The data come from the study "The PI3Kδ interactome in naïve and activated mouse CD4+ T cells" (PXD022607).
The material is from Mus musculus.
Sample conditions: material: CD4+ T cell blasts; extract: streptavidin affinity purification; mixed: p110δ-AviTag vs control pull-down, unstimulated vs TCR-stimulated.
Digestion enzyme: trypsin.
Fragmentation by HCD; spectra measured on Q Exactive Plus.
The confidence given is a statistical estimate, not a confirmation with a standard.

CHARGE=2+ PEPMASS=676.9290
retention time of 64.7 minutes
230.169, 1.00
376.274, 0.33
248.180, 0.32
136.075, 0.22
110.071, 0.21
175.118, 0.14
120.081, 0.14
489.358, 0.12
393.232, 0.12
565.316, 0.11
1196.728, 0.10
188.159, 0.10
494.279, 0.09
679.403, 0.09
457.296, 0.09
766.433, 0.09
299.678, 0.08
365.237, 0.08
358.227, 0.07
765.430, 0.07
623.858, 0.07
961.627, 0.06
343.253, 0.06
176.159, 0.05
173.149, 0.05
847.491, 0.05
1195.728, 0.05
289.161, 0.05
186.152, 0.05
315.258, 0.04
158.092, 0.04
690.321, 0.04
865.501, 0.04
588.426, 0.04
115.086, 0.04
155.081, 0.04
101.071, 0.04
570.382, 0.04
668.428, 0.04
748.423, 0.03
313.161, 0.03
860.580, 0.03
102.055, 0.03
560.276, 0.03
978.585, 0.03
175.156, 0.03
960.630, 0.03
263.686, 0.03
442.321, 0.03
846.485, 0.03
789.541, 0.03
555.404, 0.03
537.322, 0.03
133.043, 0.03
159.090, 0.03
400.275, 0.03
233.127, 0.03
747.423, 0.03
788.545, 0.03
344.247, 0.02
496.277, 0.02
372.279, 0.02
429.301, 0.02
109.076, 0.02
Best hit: (+229.16)-YTAISVIK(+229.16) 0.99
Mods: a TMT 6/10/11-plex tag on the N-terminus and a TMT 6/10/11-plex tag on K8
Precursor mass error: -3.4 ppm
Species: Mus musculus
Order taken from the database: I4-S5
Assignments: y1 (376.274) | y2 (489.358) | y3 (588.426) | y5 (788.545) | y7 (960.630) | b1 (393.232) | b2 (494.279) | b3 (565.316) | b5 (765.430) | b5-H2O (747.423) | b6-H2O (846.485) | a1 (365.237) | a3 (537.322) | imm(Y) (136.075) | intact tag (230.169)